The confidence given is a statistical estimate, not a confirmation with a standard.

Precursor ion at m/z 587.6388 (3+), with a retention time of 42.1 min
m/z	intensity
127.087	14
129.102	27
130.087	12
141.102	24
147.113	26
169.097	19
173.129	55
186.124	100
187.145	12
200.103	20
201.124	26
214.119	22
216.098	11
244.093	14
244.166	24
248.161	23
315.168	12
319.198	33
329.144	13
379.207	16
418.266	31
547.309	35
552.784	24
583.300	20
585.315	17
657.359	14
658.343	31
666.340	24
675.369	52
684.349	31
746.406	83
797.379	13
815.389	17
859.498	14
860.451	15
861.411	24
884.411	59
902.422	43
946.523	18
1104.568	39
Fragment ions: 147.113 is y1+, 248.161 is y2+, 319.198 is y3+, 418.266 is y4+, 547.309 is y5+, 675.369 is y6+, 746.406 is y7+, 859.498 is y8+, 946.523 is y9+, 379.207 is b4+, 583.300 is b6+, 684.349 is b7+, 815.389 is b8+, 902.422 is b9+, 129.102 is y1-H2O+, 130.087 is y1-NH3+, 201.124 is y4-NH3++, 657.359 is y6-H2O+, 658.343 is y6-NH3+, 666.340 is b7-H2O+, 797.379 is b8-H2O+, 884.411 is b9-H2O+, 200.103 is internal AQ, 329.144 is internal AQE
Top hit: AGIHGFTMSLAQEVATK (prob. 0.99)
Modified residues: none
Formula: C77H125N21O24S
Precursor error: +1.1 ppm
Bond coverage: 12 of 16
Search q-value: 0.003
Residues whose order the peaks leave open: A1-H4, G5-F6

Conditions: Species: Burkholderia sp. H5.7(2011). The sample: strain: SRS-46; genome: SAMN08567954; material: cells; treatment: uranyl nitrate; dose: 1000 µM uranium; time: 1 day; medium: 4 M medium with 0.04% yeast extract. The proteins had been digested by trypsin. Instrument of acquisition: Q Exactive.